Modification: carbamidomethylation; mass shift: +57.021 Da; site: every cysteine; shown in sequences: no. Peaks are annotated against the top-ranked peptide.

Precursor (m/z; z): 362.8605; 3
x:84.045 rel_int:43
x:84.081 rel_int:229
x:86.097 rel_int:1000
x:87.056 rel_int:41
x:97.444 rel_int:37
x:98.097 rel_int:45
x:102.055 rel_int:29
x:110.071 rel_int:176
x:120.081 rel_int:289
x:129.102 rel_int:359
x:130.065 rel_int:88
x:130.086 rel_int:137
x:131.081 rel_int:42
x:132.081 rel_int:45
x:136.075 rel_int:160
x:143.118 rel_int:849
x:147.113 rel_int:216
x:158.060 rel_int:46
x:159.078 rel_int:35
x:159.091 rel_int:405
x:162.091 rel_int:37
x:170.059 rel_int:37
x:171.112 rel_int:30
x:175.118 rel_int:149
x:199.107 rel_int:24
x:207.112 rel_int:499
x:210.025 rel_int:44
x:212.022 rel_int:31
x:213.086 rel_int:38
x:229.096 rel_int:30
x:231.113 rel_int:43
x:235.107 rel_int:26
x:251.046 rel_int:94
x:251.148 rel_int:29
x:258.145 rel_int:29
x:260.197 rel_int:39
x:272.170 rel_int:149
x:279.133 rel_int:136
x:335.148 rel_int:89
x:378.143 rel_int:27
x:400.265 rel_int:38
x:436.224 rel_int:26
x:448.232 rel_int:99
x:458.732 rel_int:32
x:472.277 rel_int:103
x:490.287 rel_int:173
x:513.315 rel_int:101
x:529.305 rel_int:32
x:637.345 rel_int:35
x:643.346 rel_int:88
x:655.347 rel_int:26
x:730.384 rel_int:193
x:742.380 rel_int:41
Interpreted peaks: 175.118 (y1 +R), 272.170 (y2 +P), 400.265 (y3 +K), 529.305 (y4 +E), 643.346 (y5 +N), 730.384 (y6 +S), 458.732 (y7^2 +W), 171.112 (b2 +GL), 143.118 (a2), 258.145 (internal-EK), 84.045 (Imm-E-H2O), 84.081 (Imm-K-NH3), 86.097 (Imm-L/I), 87.056 (Imm-N), 102.055 (Imm-E), 159.091 (Imm-W)
Putative peptide: GLWSNEKPR (strong, 95%)
Mods: none | Elemental formula: C48H75N15O14 | Calculated mass: 1085.5618 Da | Matched intensity: 49% | Bonds covered: 7 of 8 | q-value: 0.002 | Neutral mass: 1085.560 Da

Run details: The protease here was trypsin. Acquisition instrument: Q Exactive Plus.